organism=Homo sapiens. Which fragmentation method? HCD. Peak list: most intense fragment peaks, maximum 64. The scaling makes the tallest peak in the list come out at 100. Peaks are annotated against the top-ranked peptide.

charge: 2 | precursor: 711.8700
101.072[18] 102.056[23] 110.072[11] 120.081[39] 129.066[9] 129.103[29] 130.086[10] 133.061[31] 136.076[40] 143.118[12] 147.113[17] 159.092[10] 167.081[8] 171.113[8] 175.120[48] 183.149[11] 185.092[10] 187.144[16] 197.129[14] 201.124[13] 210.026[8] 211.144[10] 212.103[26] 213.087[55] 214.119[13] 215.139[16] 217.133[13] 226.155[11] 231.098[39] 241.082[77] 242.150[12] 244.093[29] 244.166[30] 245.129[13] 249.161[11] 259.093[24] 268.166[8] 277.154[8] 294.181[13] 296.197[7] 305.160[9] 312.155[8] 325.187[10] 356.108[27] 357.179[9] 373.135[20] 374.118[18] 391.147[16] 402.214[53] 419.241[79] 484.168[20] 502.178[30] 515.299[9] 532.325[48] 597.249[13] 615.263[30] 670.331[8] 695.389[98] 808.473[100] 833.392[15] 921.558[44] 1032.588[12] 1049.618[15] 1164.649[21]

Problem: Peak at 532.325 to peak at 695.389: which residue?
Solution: The residue mass of tyrosine (Y) is 163.063, which matches the gap of 163.064.

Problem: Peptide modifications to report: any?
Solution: Yes, modified as follows: acetylation on the N-terminus.

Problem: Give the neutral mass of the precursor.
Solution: (m/z − 1.00728) × 2 = 1421.725 Da.

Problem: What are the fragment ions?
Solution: 175.120 [y1 +R] | 419.241 [y3 +PF] | 532.325 [y4 +L] | 695.389 [y5 +Y] | 808.473 [y6 +L] | 921.558 [y7 +L] | 1049.618 [y8 +Q] | 1164.649 [y9 +D] | 259.093 [b2 +[Acetyl]-SE] | 374.118 [b3 +D] | 502.178 [b4 +Q] | 615.263 [b5 +L] | 305.160 [y2-NH3] | 402.214 [y3-NH3] | 515.299 [y4-NH3] | 1032.588 [y8-NH3] | 241.082 [b2-H2O] | 356.108 [b3-H2O] | 484.168 [b4-H2O] | 597.249 [b5-H2O] | 102.056 [a1] | 231.098 [a2] | 183.149 [LP-CO internal] | 211.144 [LP internal] | 217.133 [PF-CO internal] | 242.150 [QL internal] | 244.093 [DQ internal] | 245.129 [PF internal] | 249.161 [LY-CO internal] | 277.154 [LY internal] | 357.179 [DQL internal] | 373.135 [EDQ internal] | 101.072 [immonium Q] | 120.081 [immonium F] | 136.076 [immonium Y]

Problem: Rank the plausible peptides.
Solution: [Acetyl]-SEDQLLYLPFR (high)

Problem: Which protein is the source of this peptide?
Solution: Prostatic acid phosphatase (ACP3, P15309), residues 149 to 159.

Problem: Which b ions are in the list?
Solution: b2, b3, b4 and b5.

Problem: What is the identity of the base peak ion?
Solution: The peak at m/z 808.473 is the ion y6, which here means the last 6 residues (LYLPFR), charge 1+.

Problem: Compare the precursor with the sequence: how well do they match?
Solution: That is an error of +4.5 ppm, since the calculated m/z is 711.8668.